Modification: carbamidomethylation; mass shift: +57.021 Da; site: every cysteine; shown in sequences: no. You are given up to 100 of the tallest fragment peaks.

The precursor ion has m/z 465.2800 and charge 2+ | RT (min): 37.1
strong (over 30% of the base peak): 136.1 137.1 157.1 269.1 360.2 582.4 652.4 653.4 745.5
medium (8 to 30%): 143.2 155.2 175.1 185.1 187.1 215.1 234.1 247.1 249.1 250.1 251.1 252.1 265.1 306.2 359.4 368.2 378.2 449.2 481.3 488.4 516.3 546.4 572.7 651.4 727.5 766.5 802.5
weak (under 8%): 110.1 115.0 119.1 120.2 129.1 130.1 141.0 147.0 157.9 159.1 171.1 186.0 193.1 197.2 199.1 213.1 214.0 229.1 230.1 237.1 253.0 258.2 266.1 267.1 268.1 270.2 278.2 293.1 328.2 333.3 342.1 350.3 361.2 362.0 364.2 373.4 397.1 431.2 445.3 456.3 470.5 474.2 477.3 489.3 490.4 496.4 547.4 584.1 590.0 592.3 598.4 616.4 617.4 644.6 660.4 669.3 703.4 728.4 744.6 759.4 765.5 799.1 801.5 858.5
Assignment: ALYTLVNK[+8.0142] (near certain)
Error: -2.0 ppm
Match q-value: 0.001
Protein match: Small ribosomal subunit protein mS27 (MRPS27, Q92552)
Position in protein: 125-132
Organism: Homo sapiens
Neutral mass: 928.545 Da
Order taken from the database: none
What each peak is: 155.2 y1; 269.1 y2; 368.2 y3; 481.3 y4; 582.4 y5; 745.5 y6; 858.5 y7; 185.1 b2; 449.2 b4; 350.3 y3-H2O; 727.5 y6-H2O; 431.2 b4-H2O; 157.1 a2; 136.1 Imm-Y

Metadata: This one is from Homo sapiens. Experimental condition: strain: HEK293 Flp-In T-REx; material: whole cell lysate; medium: SILAC DMEM high glucose with 10% dialyzed FBS; time: 72 h after siRNA transfection; silac mix: TRABD siRNA versus non-targeting siRNA. Digestion enzyme: trypsin. Which instrument and fragmentation? Orbitrap Ascend and HCD. The fragment scans are low resolution (about ±0.5 m/z).